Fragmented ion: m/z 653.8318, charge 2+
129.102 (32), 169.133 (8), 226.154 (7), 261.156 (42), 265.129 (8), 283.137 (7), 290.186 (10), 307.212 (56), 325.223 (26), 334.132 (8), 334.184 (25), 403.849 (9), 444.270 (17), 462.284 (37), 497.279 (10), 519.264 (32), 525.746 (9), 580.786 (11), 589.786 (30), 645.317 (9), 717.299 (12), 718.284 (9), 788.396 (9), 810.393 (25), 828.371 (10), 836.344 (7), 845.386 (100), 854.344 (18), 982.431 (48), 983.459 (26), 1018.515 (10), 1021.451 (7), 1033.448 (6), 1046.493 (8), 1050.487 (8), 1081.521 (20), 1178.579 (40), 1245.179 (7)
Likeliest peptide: KPVHPNDHVNK + a sodium ion in place of a proton (+21.982 Da) (site open) (90%)
Source protein: Fumarate hydratase, mitochondrial (Fh, P14408); Precursor neutral mass: 1305.649 Da
Matched peaks:
  261.156 y(2) +NK
  497.279 y(4) +HV
  845.386 y(7) +PND[Cation:Na]
  982.431 y(8) +H
  1081.521 y(9) +V
  1178.579 y(10) +P
  589.786 y(10) 2+
  226.154 b(2) +KP
  325.223 b(3) +V
  462.284 b(4) +H
  810.393 b(7) +PND[Cation:Na]
  580.786 b(10) 2+ +HVN
  129.102 y(1)-H2O
  828.371 y(7)-NH3
  307.212 b(3)-H2O
  444.270 b(4)-H2O
  645.317 precursor-NH3 2+

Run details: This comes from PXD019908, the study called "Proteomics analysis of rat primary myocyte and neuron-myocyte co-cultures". Species: Rattus norvegicus. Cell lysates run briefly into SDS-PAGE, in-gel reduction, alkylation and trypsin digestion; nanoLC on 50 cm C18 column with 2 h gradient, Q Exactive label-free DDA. Peptides were produced with trypsin as the protease. Mass spectrometer used: Q Exactive.